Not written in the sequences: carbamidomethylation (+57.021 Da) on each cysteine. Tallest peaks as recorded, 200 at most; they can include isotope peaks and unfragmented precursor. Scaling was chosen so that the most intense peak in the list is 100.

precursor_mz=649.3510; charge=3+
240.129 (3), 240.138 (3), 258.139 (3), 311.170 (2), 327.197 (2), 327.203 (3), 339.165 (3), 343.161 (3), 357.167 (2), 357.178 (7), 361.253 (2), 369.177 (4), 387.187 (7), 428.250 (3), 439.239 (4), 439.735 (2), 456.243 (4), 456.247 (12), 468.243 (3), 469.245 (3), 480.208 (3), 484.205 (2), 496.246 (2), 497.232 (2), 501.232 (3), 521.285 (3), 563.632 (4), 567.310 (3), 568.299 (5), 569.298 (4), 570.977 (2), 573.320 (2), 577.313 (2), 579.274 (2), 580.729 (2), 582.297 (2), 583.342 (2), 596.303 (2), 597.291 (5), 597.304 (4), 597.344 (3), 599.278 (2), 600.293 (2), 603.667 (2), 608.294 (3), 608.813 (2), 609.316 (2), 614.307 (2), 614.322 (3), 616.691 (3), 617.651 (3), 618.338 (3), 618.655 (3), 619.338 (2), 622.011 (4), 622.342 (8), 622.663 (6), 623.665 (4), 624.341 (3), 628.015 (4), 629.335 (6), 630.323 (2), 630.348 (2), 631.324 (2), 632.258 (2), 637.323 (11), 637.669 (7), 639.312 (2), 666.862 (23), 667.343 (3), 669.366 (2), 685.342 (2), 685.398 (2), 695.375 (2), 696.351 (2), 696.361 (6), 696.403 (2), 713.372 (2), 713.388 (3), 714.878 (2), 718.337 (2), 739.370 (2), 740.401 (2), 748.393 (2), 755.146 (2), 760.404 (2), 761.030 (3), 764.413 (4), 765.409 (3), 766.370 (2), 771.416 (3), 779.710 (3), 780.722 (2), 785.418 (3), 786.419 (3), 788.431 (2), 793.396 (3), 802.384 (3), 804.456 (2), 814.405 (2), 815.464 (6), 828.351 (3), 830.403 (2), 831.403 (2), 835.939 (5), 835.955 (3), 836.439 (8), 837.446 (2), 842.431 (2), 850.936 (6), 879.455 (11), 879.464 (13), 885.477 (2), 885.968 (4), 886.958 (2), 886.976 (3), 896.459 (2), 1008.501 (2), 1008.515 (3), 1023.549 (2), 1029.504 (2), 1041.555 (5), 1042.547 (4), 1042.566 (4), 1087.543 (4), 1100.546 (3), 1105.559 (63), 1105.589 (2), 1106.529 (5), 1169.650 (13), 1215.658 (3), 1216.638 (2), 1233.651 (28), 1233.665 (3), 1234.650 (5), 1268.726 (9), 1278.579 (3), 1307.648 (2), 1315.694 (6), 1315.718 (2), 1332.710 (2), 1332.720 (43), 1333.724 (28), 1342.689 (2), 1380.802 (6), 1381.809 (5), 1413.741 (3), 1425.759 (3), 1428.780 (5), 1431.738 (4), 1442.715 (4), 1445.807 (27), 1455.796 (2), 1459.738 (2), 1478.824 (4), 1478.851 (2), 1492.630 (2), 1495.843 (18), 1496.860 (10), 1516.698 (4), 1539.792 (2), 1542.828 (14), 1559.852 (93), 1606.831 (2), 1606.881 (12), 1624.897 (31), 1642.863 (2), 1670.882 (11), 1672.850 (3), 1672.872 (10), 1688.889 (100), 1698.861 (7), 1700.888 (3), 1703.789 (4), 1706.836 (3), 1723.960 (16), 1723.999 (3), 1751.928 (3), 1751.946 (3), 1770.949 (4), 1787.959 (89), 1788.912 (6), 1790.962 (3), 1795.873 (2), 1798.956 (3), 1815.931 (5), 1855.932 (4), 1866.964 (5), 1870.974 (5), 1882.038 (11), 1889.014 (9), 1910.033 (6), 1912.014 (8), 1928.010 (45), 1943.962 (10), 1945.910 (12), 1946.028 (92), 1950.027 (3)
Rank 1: GTVENLVKPENKEM(ox)LTK (very high)
Theoretical neutral mass: 1945.0190 Da | Matched intensity: 65% | Backbone bonds with an ion: 13 of 16 | Neutral mass: 1945.031 Da | Residues whose order the peaks leave open: N11-K12, E13-M14, T16-K17
Fragment matches: y(14) at 1688.889; y(13) at 1559.852; p at 1946.028; y(15) at 1787.959; y(9) at 1105.559; y(11) at 1332.720; y(14)-CH4SO at 1624.897; y(10) at 1233.651; y(11) M+1 at 1333.724; y(12) at 1445.807; y(11) 2+ at 666.862; y(13)-CH4SO at 1495.843; y(15)-CH4SO at 1723.960; y(13)-NH3 at 1542.828; y(7) at 879.464; y(10)-CH4SO at 1169.650; int VENL at 456.247; y(14)-H2O at 1670.882; y(5) at 637.323; y(16) at 1889.014; y(11)-CH4SO at 1268.726; y(14)-NH3 2+ at 836.439; int ENL at 357.178; b(4) at 387.187; b(15) at 1698.861; y(7)-CH4SO at 815.464; y(11)-NH3 at 1315.694; b(7)-NH3 at 696.361; y(12)-CH4SO at 1381.809; y(9)-CH4SO at 1041.555; y(14)-H2O 2+ at 835.939; b(6)-NH3 at 597.291; y(10) M+1 at 1234.650; y(12)-NH3 at 1428.780; y(16)-H2O at 1870.974; y(15)-NH3 at 1770.949; y(14) 3+ at 563.632; y(15)-NH3 2+ at 885.968; p-CH4SO 3+ at 628.015; b(4)-H2O at 369.177; y(9)-H2O at 1087.543; y(9)-CH4SO M+1 at 1042.566; int ENL-H2O at 339.165; y(8) at 1008.515; int NLV at 327.203; b(5) at 501.232; b(7) at 713.388; b(6) at 614.322; int KPEN at 469.245; int VEN at 343.161; y(10)-H2O at 1215.658; b(14) 2+ at 793.396; y(13)-H2O 2+ at 771.416; b(3)-H2O at 240.138; b(5)-NH3 at 484.205; y(15)-H2O 2+ at 885.477; y(6)-NH3 at 748.393; y(10)-NH3 at 1216.638; y(10)-NH3 2+ at 608.813; b(6)-H2O at 596.303; b(7)-H2O at 695.375; y(8)-NH3 2+ at 496.246; y(10)-NH3 2+ M+1 at 609.316

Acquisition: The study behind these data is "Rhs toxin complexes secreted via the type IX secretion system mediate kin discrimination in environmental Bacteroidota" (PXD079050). Sample: Chryseobacterium nematophagum. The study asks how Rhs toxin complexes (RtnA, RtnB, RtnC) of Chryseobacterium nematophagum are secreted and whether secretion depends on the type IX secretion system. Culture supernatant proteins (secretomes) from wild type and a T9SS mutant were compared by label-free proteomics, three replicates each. Recorded for this sample: material: culture supernatant (secreted proteins); time: overnight culture; extract: TCA precipitation. Proteins were subjected to digestion with trypsin. Instrument for these spectra: timsTOF HT.